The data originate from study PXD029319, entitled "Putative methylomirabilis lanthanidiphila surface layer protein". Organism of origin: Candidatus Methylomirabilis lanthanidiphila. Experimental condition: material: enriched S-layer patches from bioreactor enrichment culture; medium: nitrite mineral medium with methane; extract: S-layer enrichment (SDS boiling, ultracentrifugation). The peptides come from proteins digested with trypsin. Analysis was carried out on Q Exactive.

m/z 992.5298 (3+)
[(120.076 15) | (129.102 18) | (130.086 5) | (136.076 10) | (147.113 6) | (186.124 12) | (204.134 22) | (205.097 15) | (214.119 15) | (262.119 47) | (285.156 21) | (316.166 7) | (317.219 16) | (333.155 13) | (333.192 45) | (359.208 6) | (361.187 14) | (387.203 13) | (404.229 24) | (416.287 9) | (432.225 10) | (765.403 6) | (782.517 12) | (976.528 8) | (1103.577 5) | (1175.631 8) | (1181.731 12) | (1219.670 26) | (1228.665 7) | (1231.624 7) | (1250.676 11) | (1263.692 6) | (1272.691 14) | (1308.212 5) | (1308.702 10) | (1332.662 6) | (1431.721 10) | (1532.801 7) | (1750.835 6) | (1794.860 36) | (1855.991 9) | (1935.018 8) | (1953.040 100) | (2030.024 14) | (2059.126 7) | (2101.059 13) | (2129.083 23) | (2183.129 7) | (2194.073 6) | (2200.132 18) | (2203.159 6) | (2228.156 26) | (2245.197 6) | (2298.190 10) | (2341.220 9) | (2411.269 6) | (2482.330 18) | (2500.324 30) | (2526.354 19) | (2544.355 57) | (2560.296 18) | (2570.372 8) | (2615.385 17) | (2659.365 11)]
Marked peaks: 147.11: y1 | 204.13: y2 | 317.22: y3 | 416.29: y4 | 782.52: y8 | 1181.73: y13 | 1532.80: y16 | 2059.13: y22 | 2245.20: y24 | 2544.36: y27 | 1272.69: y27^2+ | 2615.39: y28 | 1308.21: y28^2+ | 205.10: b2 | 262.12: b3 | 361.19: b4 | 432.23: b5 | 1794.86: b19 | 2194.07: b24 | 2560.30: b28 | 2659.37: b29 | 129.10: y1-H2O | 130.09: y1-NH3 | 186.12: y2-H2O | 2526.35: y27-H2O | 333.19: a4 | 404.23: a5 | 214.12: int. GGV | 285.16: int. GGVA | 1308.70: y28^2+ M+1
Ranking:
1) FGGVAPTTSVALGTALPTDGIGTAPGLVVIGK, carrying a calcium ion in place of two protons (+37.947 Da) at an undetermined site, probability 40%
2) none of these, probability 60%
Measured neutral mass: 2974.568 Da